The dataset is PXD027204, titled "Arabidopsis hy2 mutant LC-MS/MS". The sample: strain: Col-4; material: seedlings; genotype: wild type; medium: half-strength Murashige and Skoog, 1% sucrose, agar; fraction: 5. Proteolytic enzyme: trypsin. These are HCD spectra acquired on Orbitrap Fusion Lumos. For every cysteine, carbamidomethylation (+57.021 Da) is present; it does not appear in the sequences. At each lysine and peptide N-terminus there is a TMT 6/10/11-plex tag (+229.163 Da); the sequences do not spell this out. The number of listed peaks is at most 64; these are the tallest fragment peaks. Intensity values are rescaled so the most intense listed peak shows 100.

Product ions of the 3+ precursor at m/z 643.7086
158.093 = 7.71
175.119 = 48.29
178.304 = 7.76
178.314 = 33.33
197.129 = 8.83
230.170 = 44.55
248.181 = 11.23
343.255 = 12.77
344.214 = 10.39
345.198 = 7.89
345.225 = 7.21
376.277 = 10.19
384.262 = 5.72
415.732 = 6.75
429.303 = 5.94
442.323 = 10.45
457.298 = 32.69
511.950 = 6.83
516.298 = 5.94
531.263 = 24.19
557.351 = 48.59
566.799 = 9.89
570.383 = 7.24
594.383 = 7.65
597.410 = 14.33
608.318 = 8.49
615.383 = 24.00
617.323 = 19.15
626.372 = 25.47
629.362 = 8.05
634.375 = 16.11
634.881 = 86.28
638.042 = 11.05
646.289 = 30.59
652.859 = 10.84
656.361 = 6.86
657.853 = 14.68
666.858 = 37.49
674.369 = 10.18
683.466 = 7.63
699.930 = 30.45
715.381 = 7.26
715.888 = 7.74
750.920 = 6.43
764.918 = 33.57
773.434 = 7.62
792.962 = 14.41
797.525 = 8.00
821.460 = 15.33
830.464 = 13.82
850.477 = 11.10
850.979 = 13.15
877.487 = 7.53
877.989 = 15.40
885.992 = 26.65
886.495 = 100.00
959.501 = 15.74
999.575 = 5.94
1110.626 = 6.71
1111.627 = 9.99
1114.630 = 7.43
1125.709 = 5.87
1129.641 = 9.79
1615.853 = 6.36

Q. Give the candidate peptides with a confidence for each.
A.
* DADDKETVPVLLR (0.99)

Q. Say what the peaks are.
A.
- y1, 175.119
- intact tag, 230.170
- b8++, 666.858
- b10++, 764.918
- b4, 646.289
- y10++, 699.930
- b3, 531.263
- b7++, 617.323
- b11++, 821.460
- b8-H2O++, 657.853
- y12++, 792.962
- y5, 597.410
- b6++, 566.799
- b7-H2O++, 608.318
- y7, 797.525
- b1, 345.198
- b9++ M+1, 715.888
- y1-NH3, 158.093
- b9++, 715.381
- y3-NH3, 384.262

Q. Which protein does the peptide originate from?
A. Insulin-degrading enzyme-like 1, peroxisomal (PXM16, O22941), residues 500 to 512; it is shared, with other genes numbering 1.

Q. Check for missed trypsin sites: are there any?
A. The count is 1, after K5.

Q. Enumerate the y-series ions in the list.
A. y1, y5, y7, y10 and y12.

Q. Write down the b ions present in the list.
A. b1, b3, b4, b6, b7, b8, b9, b10 and b11.